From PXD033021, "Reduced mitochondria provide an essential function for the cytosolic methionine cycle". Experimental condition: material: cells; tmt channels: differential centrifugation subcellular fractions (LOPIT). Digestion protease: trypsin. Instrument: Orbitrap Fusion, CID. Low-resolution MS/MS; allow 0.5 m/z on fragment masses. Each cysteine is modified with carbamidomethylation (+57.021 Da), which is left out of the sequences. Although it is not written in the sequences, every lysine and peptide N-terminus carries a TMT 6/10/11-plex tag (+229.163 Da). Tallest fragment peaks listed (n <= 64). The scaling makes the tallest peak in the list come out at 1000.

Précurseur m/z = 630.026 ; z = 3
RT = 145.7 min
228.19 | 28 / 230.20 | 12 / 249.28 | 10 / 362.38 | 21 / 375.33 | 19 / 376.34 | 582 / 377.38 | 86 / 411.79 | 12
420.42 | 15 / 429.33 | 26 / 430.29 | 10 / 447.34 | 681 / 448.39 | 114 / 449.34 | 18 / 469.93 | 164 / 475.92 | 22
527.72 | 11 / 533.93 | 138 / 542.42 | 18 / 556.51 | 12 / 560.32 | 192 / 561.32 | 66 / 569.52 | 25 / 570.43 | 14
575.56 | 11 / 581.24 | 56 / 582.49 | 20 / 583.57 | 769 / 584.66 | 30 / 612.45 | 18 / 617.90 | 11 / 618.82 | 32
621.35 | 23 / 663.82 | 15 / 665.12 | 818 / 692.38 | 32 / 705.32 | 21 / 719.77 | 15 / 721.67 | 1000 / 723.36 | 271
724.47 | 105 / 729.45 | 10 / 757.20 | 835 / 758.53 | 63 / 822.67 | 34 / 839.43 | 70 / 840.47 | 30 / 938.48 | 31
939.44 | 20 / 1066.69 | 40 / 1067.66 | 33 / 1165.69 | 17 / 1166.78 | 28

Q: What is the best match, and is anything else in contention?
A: EDFAFVQVYLAK (almost certain)

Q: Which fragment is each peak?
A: 362.38 y4(2+); 376.34 y1; 377.38 y1 M+1; 429.33 y2-18; 430.29 y2-18 M+1; 447.34 y2; 448.39 y2 M+1; 469.93 b6(2+); 475.92 y6(2+); 533.93 b7(2+); 560.32 y3; 561.32 y3 M+1; 583.57 b8(2+); 621.35 b3; 665.12 b9(2+); 692.38 b4; 721.67 b10(2+); 723.36 y4; 724.47 y4 M+1; 757.20 b11(2+); 822.67 y5; 839.43 b5; 840.47 b5 M+1; 938.48 b6; 939.44 b6 M+1; 1066.69 b7; 1067.66 b7 M+1; 1165.69 b8

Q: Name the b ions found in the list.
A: b3, b4, b5, b6, b7, b8, b9, b10 and b11.

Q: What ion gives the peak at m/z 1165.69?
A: m/z 1165.69, ion b8, the first 8 residues (EDFAFVQV), charge 1+.

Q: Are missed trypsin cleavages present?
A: Zero.